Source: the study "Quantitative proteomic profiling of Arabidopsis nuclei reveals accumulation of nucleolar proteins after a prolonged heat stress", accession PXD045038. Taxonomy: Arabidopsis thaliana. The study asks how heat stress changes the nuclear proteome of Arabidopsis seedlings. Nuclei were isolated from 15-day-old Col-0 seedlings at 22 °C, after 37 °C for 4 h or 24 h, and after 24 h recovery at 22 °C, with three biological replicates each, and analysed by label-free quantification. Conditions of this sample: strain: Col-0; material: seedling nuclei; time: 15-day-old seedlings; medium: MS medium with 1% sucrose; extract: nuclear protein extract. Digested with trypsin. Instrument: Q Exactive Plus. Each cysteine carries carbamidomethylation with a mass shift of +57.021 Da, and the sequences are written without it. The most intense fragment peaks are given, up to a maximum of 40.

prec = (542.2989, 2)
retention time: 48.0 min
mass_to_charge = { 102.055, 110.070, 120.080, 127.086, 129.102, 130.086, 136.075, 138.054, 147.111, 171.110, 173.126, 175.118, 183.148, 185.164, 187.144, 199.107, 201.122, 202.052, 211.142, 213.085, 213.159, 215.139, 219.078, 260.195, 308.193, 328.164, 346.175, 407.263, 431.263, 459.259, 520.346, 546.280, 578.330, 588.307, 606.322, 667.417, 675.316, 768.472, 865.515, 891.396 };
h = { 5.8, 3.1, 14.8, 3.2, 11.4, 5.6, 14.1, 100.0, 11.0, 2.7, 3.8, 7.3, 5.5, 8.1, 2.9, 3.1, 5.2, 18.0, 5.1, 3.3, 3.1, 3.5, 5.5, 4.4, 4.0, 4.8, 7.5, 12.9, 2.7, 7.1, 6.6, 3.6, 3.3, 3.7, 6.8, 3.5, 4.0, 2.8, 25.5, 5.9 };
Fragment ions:
y1 +K: 147.111
y2 +L: 260.195
y3 +F: 407.263
y4 +L: 520.346
y5 +F: 667.417
y6 +T: 768.472
y7 +P: 865.515
b2 +AM[+15.9949]: 219.078
y1-H2O: 129.102
y1-NH3: 130.086
int PTF-H2O: 328.164
int PTF: 346.175
int PTFL: 459.259
int PTFLF: 606.322
Imm-F: 120.080
Assignment: AM[+15.9949]PTFLFLK (99%)
Mods: oxidation on M2
Formula: C53H82N10O12S
Monoisotopic mass: 1082.5834 Da
Error: -0.2 ppm
Explained intensity: 37%
Bonds covered: 7 of 8
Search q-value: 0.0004
From protein: Thioredoxin-like protein CXXS1 (CXXS1, Q8LDI5)
Species: Arabidopsis thaliana
Neutral mass: 1082.583 Da
Order not shown by the fragments: A1-M2